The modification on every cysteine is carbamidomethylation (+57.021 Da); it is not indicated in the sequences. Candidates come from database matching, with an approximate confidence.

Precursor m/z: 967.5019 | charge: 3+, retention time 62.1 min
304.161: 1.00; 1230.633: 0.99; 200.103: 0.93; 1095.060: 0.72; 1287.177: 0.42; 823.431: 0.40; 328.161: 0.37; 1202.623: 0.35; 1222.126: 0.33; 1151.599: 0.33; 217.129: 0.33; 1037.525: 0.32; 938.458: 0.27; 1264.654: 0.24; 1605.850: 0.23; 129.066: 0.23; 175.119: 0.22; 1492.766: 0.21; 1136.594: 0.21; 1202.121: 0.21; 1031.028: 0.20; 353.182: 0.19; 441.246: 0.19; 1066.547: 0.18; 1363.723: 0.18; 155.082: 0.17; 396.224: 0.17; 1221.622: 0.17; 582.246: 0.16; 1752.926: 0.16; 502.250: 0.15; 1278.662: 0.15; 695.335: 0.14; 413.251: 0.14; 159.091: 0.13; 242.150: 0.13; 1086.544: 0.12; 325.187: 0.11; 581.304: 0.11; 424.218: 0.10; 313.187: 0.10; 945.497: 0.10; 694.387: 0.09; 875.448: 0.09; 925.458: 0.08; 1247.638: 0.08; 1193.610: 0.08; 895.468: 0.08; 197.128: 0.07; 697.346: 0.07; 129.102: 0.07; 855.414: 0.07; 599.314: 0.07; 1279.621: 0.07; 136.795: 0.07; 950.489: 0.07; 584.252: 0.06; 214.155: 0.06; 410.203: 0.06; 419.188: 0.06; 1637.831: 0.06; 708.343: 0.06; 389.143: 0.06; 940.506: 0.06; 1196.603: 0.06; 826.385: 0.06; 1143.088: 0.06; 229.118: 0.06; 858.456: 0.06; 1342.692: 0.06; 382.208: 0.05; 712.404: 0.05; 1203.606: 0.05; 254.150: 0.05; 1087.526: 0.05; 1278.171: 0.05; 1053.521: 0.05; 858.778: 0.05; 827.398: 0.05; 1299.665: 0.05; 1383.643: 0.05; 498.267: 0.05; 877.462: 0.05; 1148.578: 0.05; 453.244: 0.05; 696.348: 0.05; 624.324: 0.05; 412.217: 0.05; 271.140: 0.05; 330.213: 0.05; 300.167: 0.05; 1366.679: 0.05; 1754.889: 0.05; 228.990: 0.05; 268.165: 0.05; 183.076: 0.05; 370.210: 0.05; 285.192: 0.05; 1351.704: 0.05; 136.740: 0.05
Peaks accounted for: 175.119 y1 +R, 304.161 y2 +E, 419.188 y3 +D, 582.246 y4 +Y, 695.335 y5 +I, 823.431 y6 +K, 412.217 y6²⁺, 938.458 y7 +D, 1037.525 y8 +V, 1136.594 y9 +V, 1264.654 y10 +Q, 1363.723 y11 +V, 1492.766 y12 +E, 1605.850 y13 +L, 1752.926 y14 +F, 945.497 y15²⁺ +H, 1031.028 y17²⁺ +GN, 1066.547 y18²⁺ +A, 1095.060 y19²⁺ +G, 1151.599 y20²⁺ +L, 1202.121 y21²⁺ +T, 1230.633 y22²⁺ +G, 1287.177 y23²⁺ +L, 129.066 b2 +GA, 200.103 b3 +A, 328.161 b4 +Q, 441.246 b5 +L, 498.267 b6 +G, 599.314 b7 +T, 712.404 b8 +L, 1148.578 b13, 1247.638 y10-NH3, 624.324 y10-NH3²⁺, 1086.544 y19-NH3²⁺, 1143.088 y20-NH3²⁺, 1193.610 y21-NH3²⁺, 1221.622 y22-H2O²⁺, 1222.126 y22-NH3²⁺, 1278.171 y23-H2O²⁺, 1278.662 y23-NH3²⁺, 1342.692 y24-NH3²⁺, 424.218 b5-NH3, 581.304 b7-H2O, 694.387 b8-H2O, 300.167 a4, 413.251 a5, 214.155 int QL-CO, 229.118 int EV, 242.150 int QL, 271.140 int AAQ, 313.187 int AQL, 370.210 int AQLG, 1202.623 y21²⁺ M+1
Candidate: GAAQLGTLGAGNHFLEVQVVDKIYDER
How sure: 99%
Other contenders: n/a
Formula: C128H202N36O41
Calculated monoisotopic mass: 2899.4828 Da
Mass error: +0.4 ppm
Explained intensity: 76%
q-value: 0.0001
Precursor neutral mass: 2899.484 Da
Order not shown by the fragments: G1-A2, G11-N12

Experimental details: Recorded for this sample: organism: Metallosphaera javensis; material: whole cells; treatment: none (host monoculture). The sample was digested using trypsin. Precursors were fragmented using HCD; instrument: Orbitrap Exploris 480.